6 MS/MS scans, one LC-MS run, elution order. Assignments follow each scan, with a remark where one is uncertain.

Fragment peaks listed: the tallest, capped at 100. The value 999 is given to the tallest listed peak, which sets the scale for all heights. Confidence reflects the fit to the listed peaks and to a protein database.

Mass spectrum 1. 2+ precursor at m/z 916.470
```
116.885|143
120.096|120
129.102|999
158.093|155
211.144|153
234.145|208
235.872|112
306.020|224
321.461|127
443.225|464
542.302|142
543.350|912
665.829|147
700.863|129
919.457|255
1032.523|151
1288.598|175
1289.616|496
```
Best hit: NAKEVGEAIC[+57.0215]TDPLVSK as its M+1 isotope (90%)
Intensity explained: 80% | Bonds covered: 6 of 16 | Stretches of unproven order: N1-E4, G6-A8, C10-D12, P13-V15, S16-K17
Interpreted peaks: 129.102 y1-H2O | 543.350 y5 | 1289.616 y12 | 443.225 b4 | 919.457 y8 | 234.145 y2 | 1288.598 b12 | 158.093 a2 | 211.144 int(PL) | 1032.523 y9 | 542.302 b5

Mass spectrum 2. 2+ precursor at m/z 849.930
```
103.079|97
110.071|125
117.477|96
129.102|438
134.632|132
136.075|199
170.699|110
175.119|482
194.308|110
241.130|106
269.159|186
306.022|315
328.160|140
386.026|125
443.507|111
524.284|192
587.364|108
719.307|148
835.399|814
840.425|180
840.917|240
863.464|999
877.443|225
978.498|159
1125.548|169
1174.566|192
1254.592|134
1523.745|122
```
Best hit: STRVEFDLPEYSVR as its M+1 isotope (90%)
Intensity explained: 62% | Bonds covered: 6 of 13 | Stretches of unproven order: S1-V4, L8-E10, Y11-V13
Interpreted peaks: 863.464 y7 | 835.399 b7 | 175.119 y1 | 840.917 precursor-NH3^2 | 136.075 imm Y | 524.284 y4 | 1174.566 b10 | 840.425 precursor-H2O^2 | 1125.548 y9 | 978.498 y8 | 328.160 b3-NH3 | 1254.592 y10 | 1523.745 b13

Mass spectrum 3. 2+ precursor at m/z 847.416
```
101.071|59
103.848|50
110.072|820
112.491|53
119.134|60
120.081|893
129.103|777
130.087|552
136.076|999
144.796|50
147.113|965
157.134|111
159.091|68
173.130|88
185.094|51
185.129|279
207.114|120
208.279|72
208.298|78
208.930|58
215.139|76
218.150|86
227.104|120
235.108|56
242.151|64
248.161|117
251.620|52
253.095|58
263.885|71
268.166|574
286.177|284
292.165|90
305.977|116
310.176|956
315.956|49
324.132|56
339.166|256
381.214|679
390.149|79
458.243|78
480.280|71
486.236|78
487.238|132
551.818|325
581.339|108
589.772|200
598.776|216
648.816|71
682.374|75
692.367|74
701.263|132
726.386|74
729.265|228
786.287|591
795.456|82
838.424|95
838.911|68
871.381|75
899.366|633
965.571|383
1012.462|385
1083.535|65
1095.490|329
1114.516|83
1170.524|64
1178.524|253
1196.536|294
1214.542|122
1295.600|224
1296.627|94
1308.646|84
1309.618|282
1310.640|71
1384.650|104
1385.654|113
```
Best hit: C[+39.9949]VFSDHGLLTTVAYK (75%); or another sequence or form (25%)
Interpreted peaks: 136.076 imm Y | 147.113 y1 | 310.176 y2 | 120.081 imm F | 110.072 imm H | 129.103 y1-H2O | 381.214 y3 | 899.366 b8 | 786.287 b7 | 130.087 y1-NH3 | 1012.462 b9 | 965.571 y9 | 1095.490 b10-H2O | 551.818 y10^2 | 1196.536 b11-H2O | 729.265 b6 | 1295.600 b12-H2O | 598.776 b11-H2O^2 | 1214.542 b11 | 207.114 int(FS-CO) | 1385.654 b13 isotope | 581.339 y5 | 1384.650 b13 | 838.424 precursor-H2O^2 | 292.165 y2-H2O | 795.456 y7 | 390.149 b3 | 215.139 int(LT) | 871.381 a8 | 682.374 y6 | 726.386 y13^2 | 480.280 y4 | 838.911 precursor-NH3^2 | 253.095 int(DH) | 235.108 int(FS)

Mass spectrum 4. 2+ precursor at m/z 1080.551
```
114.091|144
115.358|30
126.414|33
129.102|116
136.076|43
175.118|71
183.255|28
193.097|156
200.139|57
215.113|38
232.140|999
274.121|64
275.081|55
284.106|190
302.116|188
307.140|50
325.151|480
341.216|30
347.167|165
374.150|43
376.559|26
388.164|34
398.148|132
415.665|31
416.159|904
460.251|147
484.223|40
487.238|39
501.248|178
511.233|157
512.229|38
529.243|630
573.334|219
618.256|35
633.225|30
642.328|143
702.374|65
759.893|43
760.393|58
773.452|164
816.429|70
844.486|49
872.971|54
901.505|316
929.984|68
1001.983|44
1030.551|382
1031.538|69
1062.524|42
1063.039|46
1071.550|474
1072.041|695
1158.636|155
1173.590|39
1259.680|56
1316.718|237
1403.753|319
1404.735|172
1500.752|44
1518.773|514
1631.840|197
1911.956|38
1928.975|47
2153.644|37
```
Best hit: [+42.0106]-VC[+57.0215]NLIDSGTKEGASILLDGR (85%); or another sequence or form (15%)
Intensity explained: 83% | Bonds covered: 17 of 19 | Stretches of unproven order: V1-C2, S14-I15
Interpreted peaks: 232.140 y2 | 416.159 b3 | 1072.041 precursor-NH3^2 | 529.243 b4 | 1518.773 y15 | 1071.550 precursor-H2O^2 | 1030.551 y10 | 1403.753 y14 | 901.505 y9 | 1316.718 y13 | 573.334 y5 | 1631.840 y16 | 284.106 b2-H2O | 302.116 b2 | 501.248 a4 | 347.167 y3 | 773.452 y7 | 511.233 b4-H2O | 1158.636 y11 | 460.251 y4 | 114.091 a1 | 642.328 b5 | 398.148 b3-H2O | 175.118 y1 | 816.429 y16^2 | 929.984 y18^2 | 702.374 y14^2 | 274.121 a2 | 760.393 y15^2 isotope | 1259.680 y12 | 275.081 int(C[+57.0215]N) | 872.971 y17^2 | 844.486 y8 | 1928.975 b18 | 1500.752 y15-H2O | 759.893 y15^2 | 215.113 y2-NH3 | 1911.956 b18-NH3 | 388.164 a3 | 341.216 int(NLI)

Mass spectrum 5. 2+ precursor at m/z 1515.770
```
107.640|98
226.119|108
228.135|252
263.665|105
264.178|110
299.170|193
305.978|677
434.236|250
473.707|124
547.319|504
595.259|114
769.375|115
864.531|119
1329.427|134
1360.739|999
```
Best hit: NLAVNPQGGNTGM[+15.9949]VGGSVPVFDEIILSTAR as its M+1 isotope (35%); or NLAVN[+0.9840]PQGGNTGM[+15.9949]VGGSVPVFDEIILSTAR (10%); or NLAVNPQGGN[+0.9840]TGM[+15.9949]VGGSVPVFDEIILSTAR (10%); or another sequence or form (45%)
Interpreted peaks, taking the likeliest candidate: 1360.739 y12 | 547.319 y5 | 228.135 b2 | 434.236 y4 | 299.170 b3 | 226.119 int(PQ)

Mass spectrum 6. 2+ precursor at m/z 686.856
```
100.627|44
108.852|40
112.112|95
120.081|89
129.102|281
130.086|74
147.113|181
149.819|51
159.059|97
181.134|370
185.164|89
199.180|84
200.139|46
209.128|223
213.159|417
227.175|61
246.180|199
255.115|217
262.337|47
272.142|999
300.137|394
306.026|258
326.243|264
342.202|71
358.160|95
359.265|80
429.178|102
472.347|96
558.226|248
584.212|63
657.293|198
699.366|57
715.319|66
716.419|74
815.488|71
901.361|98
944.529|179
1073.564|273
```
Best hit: [+26.0157]-C[+57.0215]LEEVEDLIVK (90%)
Intensity explained: 74% | Bonds covered: 8 of 10 | Stretches of unproven order: C1-L2, E6-D7
Interpreted peaks: 272.142 a2 | 213.159 int(IV) | 300.137 b2 | 129.102 y1-H2O | 1073.564 y9 | 326.243 int(LIV) | 558.226 b4 | 246.180 y2 | 657.293 b5 | 147.113 y1 | 944.529 y8 | 429.178 b3 | 901.361 b7 | 159.059 a1 | 472.347 y4 | 358.160 int(EEV) | 185.164 int(IV-CO) | 199.180 int(LI-CO) | 359.265 y3 | 130.086 y1-NH3 | 716.419 y6 | 815.488 y7 | 342.202 int(DLI) | 227.175 int(LI)

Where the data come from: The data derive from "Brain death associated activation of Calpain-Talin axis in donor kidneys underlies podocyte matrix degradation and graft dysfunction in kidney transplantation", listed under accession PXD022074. The sample was prepared from Homo sapiens. Experimental condition: run type: fraction series; material: kidney cortex biopsy, pooled; fraction: gel slice 13. Proteins were digested with trypsin. For these measurements the instrument was Q Exactive HF.